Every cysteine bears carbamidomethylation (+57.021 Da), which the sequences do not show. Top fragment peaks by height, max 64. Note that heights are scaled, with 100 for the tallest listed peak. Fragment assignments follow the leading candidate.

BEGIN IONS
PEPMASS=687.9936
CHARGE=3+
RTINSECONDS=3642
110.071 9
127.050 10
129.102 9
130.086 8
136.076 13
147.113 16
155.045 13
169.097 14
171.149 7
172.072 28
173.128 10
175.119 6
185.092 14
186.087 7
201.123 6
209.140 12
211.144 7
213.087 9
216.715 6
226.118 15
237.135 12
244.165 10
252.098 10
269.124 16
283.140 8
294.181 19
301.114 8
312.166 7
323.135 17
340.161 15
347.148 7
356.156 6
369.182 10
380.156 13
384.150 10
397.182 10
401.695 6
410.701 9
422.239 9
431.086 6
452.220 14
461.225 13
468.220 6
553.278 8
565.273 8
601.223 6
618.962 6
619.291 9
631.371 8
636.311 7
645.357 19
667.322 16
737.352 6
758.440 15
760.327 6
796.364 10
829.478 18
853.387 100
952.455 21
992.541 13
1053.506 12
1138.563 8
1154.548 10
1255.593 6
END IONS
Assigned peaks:
ion	m/z
y1 +K	147.11
y2 +F	294.18
y3 +Q	422.24
y4 +M	553.28
y5 +N	667.32
y6 +E	796.36
y7 +G	853.39
y8 +V	952.46
y9 +T	1053.51
y10 +T	1154.55
y11 +T	1255.59
b2 +GN	172.07
b3 +P	269.12
b4 +A	340.16
b5 +G	397.18
y1-H2O	129.10
y1-NH3	130.09
y8-NH3^2	468.22
y11-H2O^2	619.29
b2-NH3	155.05
b3-NH3	252.10
b4-NH3	323.14
b5-NH3	380.16
a4	312.17
int(PA)	169.10
int(TV-CO)	173.13
int(NA)	186.09
int(TV)	201.12
int(PQ)	226.12
int(NPA)	283.14
int(GEN)	301.11
int(PAGPQN)	565.27
Peptide matches:
#1 GNPAGPQNATTTVGENMQFK (0.99)
PTMs: none | Formula: C86H136N26O31S | Monoisotopic mass: 2060.9586 Da | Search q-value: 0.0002 | Source protein: Eukaryotic translation initiation factor 3 subunit G (TIF35, A0A0F7SGP7) | Taxon: Phaffia rhodozyma | Precursor neutral mass: 2060.959 Da | Order not shown by the fragments: G1-N2, P6-A9

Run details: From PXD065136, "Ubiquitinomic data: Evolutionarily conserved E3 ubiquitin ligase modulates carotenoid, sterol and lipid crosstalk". Organism(s): Phaffia rhodozyma. Sample details: strain: CBS 6938; material: cells; time: 12 h culture; extract: K-ε-GG ubiquitin remnant peptide enrichment. Cleaved with trypsin. Instrument = Q Exactive HF-X; fragmentation = HCD.